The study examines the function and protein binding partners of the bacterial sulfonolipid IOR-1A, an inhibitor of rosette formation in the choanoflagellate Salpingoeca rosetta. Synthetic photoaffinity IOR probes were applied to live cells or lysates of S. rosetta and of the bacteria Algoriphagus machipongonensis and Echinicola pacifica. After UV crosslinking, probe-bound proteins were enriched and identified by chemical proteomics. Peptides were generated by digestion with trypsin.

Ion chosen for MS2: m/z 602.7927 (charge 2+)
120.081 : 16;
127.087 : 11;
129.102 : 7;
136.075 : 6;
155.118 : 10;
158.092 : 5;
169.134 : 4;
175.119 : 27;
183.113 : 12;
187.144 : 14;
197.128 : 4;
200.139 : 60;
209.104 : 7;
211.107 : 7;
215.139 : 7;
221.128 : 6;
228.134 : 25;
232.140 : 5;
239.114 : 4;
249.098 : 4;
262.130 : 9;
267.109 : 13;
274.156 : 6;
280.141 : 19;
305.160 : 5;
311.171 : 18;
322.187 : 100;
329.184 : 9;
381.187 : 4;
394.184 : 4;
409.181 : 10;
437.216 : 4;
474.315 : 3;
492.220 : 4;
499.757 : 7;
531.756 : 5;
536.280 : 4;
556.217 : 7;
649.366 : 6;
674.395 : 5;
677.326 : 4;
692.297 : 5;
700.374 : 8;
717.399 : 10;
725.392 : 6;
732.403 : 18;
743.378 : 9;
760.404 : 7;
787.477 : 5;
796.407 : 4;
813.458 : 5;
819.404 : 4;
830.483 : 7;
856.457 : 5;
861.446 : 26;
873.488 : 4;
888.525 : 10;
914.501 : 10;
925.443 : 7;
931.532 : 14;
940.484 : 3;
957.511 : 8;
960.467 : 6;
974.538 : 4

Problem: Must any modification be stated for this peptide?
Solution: Yes: oxidation on M5.

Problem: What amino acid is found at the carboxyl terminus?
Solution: Arginine (R).

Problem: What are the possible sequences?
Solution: AAHEM(ox)IVDFR
Confidence in the match: 0.99

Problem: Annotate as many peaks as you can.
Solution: imm F = 120.081; y1-NH3 = 158.092; y1 = 175.119; b3-H2O = 262.130; b3 = 280.141; y2-NH3 = 305.160; y2 = 322.187; a4 = 381.187; b4 = 409.181; y3 = 437.216; b5-CH4SO = 492.220; y8-CH4SO^2 = 499.757; y8^2 = 531.756; y4 = 536.280; b5 = 556.217; y5 = 649.366; y6-CH4SO = 732.403; y6 = 796.407; b8-CH4SO = 819.404; y7-CH4SO = 861.446; y7 = 925.443

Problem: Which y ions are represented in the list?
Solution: y1, y2, y3, y4, y5, y6, y7 and y8.